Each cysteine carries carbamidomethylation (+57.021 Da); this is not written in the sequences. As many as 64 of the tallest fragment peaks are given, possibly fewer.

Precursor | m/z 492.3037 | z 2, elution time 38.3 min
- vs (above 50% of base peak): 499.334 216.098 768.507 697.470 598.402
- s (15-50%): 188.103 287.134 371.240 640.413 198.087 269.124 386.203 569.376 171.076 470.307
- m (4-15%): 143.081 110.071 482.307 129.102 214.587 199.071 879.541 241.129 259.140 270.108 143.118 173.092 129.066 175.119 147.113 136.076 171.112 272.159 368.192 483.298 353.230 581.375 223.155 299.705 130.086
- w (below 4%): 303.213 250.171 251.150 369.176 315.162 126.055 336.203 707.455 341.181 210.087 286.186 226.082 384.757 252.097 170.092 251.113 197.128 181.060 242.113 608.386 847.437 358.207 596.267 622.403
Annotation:
m/z 147.11: y1 +K
m/z 303.21: y2 +R
m/z 499.33: y4 +PV
m/z 250.17: y4^2+
m/z 598.40: y5 +V
m/z 299.71: y5^2+
m/z 697.47: y6 +V
m/z 768.51: y7 +A
m/z 384.76: y7^2+
m/z 216.10: b2 +NT
m/z 287.13: b3 +A
m/z 386.20: b4 +V
m/z 129.10: y1-H2O
m/z 130.09: y1-NH3
m/z 286.19: y2-NH3
m/z 482.31: y4-NH3
m/z 581.38: y5-NH3
m/z 198.09: b2-H2O
m/z 199.07: b2-NH3
m/z 269.12: b3-H2O
m/z 270.11: b3-NH3
m/z 368.19: b4-H2O
m/z 369.18: b4-NH3
m/z 188.10: a2
m/z 259.14: a3
m/z 358.21: a4
m/z 483.30: precursor-H2O^2+
m/z 143.12: AV-CO internal
m/z 171.11: AV internal
m/z 173.09: TA internal
m/z 197.13: VP internal
m/z 272.16: TAV internal
m/z 353.23: PVR internal
Sequence: NTAVVPVRK [secure, 99%]
Modifications: none | Chemical formula: C43H78N14O12 | Share of listed intensity explained: 76% | Precursor neutral mass: 982.593 Da | Residues whose order the peaks leave open: N1-T2, P6-V7

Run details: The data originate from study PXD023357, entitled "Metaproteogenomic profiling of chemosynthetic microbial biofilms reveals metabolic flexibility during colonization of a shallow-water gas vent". Metaproteogenomic study of filamentous chemosynthetic microbial biofilms at a shallow-water CO2/H2S gas vent, comparing a young biofilm (grown 4 days on glass slides) with an established filament community on rocks. One sample of each stage was analysed by label-free metaproteomics, with metagenomes used for protein identification. Recorded for this sample: organism: microbial mat metagenome (Epsilon- and Gammaproteobacteria); material: filamentous microbial biofilm; setting: shallow-water marine gas vent, about 3 m depth; extract: total protein, Laemmli buffer and urea, in-gel trypsin digest; method: label-free nanoLC-MS/MS, C18, Q Exactive HF, data-dependent acquisition. The proteins were cleaved with trypsin.